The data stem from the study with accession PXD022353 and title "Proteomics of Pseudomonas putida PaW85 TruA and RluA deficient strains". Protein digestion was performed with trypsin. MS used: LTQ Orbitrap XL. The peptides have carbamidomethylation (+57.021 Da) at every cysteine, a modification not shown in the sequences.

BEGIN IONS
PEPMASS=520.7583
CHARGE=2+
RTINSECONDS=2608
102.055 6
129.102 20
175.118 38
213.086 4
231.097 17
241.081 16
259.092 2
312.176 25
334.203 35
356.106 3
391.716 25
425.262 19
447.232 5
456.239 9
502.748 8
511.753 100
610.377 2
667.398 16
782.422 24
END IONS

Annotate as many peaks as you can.
mz,ion
175.118,y1 +R
312.176,y2 +H
425.262,y3 +I
610.377,y5 +GK
667.398,y6 +G
334.203,y6 2+
782.422,y7 +D
391.716,y7 2+
456.239,y8 2+ +E
259.092,b2 +EE
447.232,y8-H2O 2+
241.081,b2-H2O
356.106,b3-H2O
102.055,a1
231.097,a2
511.753,p-H2O 2+

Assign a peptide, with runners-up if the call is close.
EEDGGKIHR (confident)

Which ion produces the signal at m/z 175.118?
m/z: 175.118 | Ion: y1 | Description: the last residue (R), charge 1+